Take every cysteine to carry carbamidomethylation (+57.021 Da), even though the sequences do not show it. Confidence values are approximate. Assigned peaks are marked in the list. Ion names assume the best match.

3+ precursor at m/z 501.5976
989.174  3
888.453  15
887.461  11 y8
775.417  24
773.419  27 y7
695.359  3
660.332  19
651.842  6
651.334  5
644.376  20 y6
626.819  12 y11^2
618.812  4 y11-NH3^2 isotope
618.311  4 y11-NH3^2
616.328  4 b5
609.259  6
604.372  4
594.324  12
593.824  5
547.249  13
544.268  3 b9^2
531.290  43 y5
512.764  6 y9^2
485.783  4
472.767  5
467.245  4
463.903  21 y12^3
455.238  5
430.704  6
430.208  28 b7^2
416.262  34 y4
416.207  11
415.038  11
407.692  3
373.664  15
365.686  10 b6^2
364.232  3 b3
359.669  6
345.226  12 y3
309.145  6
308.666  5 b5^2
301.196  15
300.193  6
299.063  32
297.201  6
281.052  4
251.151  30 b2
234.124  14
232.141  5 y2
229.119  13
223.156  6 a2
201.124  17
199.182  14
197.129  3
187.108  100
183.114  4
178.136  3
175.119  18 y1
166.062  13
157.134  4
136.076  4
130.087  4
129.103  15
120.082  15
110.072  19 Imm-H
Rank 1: LHLDHNELDALGR
Confidence: 99%
Monoisotopic mass: 1501.7637 Da | Error: +4.8 ppm | Intensity explained: 41% | Cleavages seen: 12 of 12 | Protein match: Amphoterin-induced protein 3 (AMIGO3, Q86WK7) | Protein positions: 90-102 | Precursor neutral mass: 1501.771 Da | Residues the ladder does not order: none

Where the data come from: The analysed material came from Homo sapiens. Fragmentation was done with HCD.